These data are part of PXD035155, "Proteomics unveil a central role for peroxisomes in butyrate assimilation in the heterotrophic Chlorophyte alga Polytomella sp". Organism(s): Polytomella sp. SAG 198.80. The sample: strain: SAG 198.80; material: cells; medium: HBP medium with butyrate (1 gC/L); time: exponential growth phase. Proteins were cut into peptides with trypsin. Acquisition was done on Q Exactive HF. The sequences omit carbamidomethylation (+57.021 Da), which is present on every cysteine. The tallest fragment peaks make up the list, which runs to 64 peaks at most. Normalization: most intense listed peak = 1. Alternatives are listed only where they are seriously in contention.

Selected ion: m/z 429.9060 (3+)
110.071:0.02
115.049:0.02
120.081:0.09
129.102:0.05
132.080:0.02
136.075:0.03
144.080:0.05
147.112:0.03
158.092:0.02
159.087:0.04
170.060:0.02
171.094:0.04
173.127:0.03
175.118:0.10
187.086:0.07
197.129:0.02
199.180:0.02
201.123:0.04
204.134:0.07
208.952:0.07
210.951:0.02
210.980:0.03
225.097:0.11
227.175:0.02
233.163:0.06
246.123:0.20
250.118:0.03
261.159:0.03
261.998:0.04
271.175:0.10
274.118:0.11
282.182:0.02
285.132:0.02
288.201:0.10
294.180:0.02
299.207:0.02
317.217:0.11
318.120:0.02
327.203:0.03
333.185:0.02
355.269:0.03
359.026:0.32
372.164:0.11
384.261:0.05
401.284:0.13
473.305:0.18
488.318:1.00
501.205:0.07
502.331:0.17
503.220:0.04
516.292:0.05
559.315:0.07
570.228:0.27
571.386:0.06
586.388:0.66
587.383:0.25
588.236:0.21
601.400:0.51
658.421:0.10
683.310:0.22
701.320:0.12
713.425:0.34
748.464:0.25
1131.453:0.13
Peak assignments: 175.118 y1 +R, 288.201 y2 +I, 401.284 y3 +L, 488.318 y4 +S, 587.383 y5 +V, 225.097 b2 +SH, 372.164 b3 +F, 501.205 b4 +E, 588.236 b5 +S, 701.320 b6 +L, 158.092 y1-NH3, 271.175 y2-NH3, 384.261 y3-NH3, 570.228 b5-H2O, 683.310 b6-H2O, 173.127 internal SL-CO, 199.180 internal LI-CO, 201.123 internal SL, 227.175 internal LI, 285.132 internal HF, 110.071 immonium H, 120.081 immonium F
Call: SHFESLVSLIR (99%)
Modified residues: none
Chemical formula: C58H94N16O17
Monoisotopic mass: 1286.6983 Da
Error: -1.6 ppm
Bond coverage: 9 of 10
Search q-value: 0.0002
Protein match: Carbohydrate kinase PfkB domain-containing protein (PPAR00522_LOCUS1085, A0A7S0UNA7)
Protein positions: 195-205
Residues the ladder does not order: S1-H2